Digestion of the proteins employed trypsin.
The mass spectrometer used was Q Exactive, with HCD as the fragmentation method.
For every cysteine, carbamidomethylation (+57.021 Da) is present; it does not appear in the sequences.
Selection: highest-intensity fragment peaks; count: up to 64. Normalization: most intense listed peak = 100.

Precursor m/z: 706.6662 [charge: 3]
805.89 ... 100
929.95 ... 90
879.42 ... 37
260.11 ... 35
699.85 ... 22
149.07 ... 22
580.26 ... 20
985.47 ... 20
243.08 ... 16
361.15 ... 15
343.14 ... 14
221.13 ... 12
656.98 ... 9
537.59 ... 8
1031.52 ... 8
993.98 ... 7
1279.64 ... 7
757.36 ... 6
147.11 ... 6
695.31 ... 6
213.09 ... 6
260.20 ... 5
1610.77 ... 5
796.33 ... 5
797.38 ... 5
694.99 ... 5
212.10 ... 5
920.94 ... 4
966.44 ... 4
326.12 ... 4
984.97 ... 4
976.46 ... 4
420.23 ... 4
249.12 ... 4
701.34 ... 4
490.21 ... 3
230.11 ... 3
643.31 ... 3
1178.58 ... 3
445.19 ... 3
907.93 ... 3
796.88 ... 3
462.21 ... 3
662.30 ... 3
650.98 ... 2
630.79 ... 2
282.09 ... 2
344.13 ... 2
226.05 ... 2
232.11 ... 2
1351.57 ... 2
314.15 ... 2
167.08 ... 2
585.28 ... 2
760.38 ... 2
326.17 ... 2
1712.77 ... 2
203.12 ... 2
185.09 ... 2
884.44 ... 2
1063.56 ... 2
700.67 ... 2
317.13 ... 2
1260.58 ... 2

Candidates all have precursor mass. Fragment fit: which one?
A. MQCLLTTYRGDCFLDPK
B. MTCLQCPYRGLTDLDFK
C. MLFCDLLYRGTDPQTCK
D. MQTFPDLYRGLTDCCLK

D, sequence MQTFPDLYRGLTDCCLK. Matches among the b and y ions: 4 for A, 2 for B, 2 for C and 16 for D.

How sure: 0.99
Fragment assignments: {"y1": 147.11, "internal-PD-CO": 185.09, "internal-QT-H2O": 212.10, "internal-PD": 213.09, "internal-TF-CO": 221.13, "internal-QT": 230.11, "a2": 232.11, "b2-NH3": 243.08, "internal-TF": 249.12, "b2": 260.11, "y2": 260.20, "internal-PDL": 326.17, "b3-H2O": 343.14, "b3-NH3": 344.13, "b3": 361.15, "y3": 420.23, "b4-H2O": 490.21, "y4": 580.26, "y10++": 643.31, "y11++": 699.85, "precursor-H2O+++": 700.67, "y12++": 757.36, "y6": 796.33, "y13-H2O++": 796.88, "y13-NH3++": 797.38, "y13++": 805.89, "y14++": 879.42, "y15-H2O++": 920.94, "y15++": 929.95, "y8": 966.44, "y16-H2O++": 984.97, "y16-NH3++": 985.47, "y16++": 993.98, "y13": 1610.77}